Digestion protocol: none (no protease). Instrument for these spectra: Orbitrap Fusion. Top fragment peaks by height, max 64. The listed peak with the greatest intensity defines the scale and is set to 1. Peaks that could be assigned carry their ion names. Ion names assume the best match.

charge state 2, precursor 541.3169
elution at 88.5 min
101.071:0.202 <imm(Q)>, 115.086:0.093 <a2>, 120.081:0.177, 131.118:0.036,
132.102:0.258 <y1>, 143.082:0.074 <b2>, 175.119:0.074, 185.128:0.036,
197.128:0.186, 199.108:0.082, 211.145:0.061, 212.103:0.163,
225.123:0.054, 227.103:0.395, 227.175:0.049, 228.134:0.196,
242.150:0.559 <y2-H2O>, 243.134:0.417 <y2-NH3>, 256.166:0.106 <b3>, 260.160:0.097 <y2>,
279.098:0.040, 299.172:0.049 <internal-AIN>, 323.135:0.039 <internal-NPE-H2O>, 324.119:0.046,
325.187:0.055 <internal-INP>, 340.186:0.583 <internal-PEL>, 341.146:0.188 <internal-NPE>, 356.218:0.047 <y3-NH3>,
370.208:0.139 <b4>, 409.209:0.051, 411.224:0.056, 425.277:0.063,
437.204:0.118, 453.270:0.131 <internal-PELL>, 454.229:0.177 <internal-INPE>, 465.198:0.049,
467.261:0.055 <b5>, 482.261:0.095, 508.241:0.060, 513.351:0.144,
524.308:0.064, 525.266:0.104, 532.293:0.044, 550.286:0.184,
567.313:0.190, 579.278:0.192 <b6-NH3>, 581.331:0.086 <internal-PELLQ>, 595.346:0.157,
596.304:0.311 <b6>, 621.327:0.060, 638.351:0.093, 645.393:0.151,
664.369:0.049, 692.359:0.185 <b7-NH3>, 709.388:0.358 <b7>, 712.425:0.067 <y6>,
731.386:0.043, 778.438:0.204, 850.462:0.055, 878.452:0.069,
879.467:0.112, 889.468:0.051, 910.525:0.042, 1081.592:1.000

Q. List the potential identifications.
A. AAINPELLQL
Chance of being right: 99%

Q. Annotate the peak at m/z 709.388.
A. m/z 709.388 is assigned as b7, that is, the first 7 residues (AAINPEL), charge 1+.